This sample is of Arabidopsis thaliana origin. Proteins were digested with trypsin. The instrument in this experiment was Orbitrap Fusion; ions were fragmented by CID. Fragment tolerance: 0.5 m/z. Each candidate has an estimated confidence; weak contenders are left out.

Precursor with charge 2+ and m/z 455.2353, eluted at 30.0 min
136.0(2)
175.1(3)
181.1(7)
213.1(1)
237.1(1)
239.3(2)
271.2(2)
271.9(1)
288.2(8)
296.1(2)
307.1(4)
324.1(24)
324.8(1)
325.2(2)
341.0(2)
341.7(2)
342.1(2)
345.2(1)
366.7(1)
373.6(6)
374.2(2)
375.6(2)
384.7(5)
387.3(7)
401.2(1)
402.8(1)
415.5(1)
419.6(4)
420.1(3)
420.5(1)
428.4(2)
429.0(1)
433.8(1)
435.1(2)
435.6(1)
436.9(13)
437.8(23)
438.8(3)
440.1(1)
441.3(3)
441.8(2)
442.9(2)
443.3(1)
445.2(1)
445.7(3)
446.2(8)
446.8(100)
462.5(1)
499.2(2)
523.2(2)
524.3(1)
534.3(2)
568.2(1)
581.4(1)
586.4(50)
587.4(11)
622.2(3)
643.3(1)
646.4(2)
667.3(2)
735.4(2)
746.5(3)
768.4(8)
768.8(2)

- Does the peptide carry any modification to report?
  Yes; carbamidomethylation on C2.

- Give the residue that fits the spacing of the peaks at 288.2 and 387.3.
  The distance between the peaks is 99.1, which fits the residue mass of valine (V), 99.1.

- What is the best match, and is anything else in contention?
  1) YC(cam)QAVIR [very high]

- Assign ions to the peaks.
  175.1,y1
271.2,y2-NH3
288.2,y2
296.1,a2
324.1,b2
387.3,y3
435.1,b3-NH3
441.3,y4-NH3
446.2,prec-H2O(2+)
586.4,y5
587.4,y5 iso1
622.2,b5
735.4,b6
746.5,y6

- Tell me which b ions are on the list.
  b2, b5 and b6.

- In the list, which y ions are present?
  y1, y2, y3, y5 and y6.

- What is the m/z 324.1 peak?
  m/z 324.1, ion b2, the first 2 residues (YC), charge 1+.

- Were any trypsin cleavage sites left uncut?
  The peptide contains none.